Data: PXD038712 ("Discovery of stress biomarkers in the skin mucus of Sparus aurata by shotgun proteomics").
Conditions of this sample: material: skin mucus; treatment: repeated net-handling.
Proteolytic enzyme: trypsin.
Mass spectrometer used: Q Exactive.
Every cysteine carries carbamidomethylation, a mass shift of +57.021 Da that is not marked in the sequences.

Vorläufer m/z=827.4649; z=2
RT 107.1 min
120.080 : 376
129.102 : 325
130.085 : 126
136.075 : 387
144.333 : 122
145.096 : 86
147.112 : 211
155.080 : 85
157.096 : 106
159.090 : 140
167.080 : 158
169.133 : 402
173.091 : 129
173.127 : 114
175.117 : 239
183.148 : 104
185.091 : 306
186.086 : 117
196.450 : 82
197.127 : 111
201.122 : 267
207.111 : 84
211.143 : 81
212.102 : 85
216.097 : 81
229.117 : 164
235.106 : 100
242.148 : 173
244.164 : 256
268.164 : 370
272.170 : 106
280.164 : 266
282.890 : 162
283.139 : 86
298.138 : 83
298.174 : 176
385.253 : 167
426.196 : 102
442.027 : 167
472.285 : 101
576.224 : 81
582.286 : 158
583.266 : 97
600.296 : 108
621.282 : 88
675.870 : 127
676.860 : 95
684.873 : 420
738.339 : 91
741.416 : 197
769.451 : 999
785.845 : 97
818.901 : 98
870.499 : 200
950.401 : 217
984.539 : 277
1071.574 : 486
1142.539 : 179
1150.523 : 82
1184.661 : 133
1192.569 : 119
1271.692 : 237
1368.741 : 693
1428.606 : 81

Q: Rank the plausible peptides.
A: ATLPSLSNTPSLSPIR - 0.99

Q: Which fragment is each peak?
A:
ion	m/z
a2	145.096
b2-H2O	155.080
PS-CO internal	157.096
PS-H2O internal	167.080
b2	173.091
SL-CO internal	173.127
y1	175.117
LP-CO internal	183.148
PS internal	185.091
SL internal	201.122
LP internal	211.143
NT internal	216.097
b3-H2O	268.164
LPS-H2O internal	280.164
LPS internal	298.174
y3	385.253
y4	472.285
PSLSNT internal	600.296
y13-H2O 2+	675.870
y13 2+	684.873
y14 2+	741.416
y7	769.451
y8	870.499
y9	984.539
y10	1071.574
y11	1184.661
y12	1271.692
y13	1368.741

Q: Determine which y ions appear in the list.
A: y1, y3, y4, y7, y8, y9, y10, y11, y12, y13 and y14.

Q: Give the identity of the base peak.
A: m/z 769.451 corresponds to y7, i.e. the last 7 residues (PSLSPIR), charge 1+.

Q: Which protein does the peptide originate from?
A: Huntingtin (HTT, A0A671YLK0), residues 1140 to 1155.